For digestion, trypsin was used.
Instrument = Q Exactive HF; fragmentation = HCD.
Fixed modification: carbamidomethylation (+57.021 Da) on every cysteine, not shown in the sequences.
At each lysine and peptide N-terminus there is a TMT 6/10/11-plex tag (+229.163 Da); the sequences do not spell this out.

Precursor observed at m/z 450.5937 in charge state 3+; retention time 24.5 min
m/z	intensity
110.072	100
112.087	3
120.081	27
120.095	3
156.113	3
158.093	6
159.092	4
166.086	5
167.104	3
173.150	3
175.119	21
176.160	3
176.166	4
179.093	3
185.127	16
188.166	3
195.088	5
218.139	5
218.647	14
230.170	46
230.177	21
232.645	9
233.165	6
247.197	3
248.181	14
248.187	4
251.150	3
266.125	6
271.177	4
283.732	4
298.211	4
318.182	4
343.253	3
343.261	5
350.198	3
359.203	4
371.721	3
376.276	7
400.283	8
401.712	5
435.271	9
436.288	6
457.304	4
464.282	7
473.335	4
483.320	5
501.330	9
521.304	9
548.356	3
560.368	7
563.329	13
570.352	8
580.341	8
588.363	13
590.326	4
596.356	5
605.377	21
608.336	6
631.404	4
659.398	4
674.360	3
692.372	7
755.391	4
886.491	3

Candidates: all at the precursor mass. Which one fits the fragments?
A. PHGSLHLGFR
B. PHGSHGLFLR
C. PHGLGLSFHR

B
The counts of b and y ions that match are 7 for A, 12 for B and 5 for C.

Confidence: confident, 99%
Marked peaks:
imm. H	110.072
imm. R-NH3	112.087
imm. F	120.081
y(1)-NH3	158.093
y(1)	175.119
int. HG	195.088
y(3)^2	218.139
whole tag	230.170
b(2)^2	232.645
y(2)-NH3	271.177
int. GLF	318.182
y(6)^2	371.721
b(6)^2	401.712
y(3)	435.271
a(2)	436.288
b(2)	464.282
b(3)	521.304
y(4)	548.356
a(4)	580.341
b(4)-H2O	590.326
y(5)	605.377
b(4)	608.336
y(8)	886.491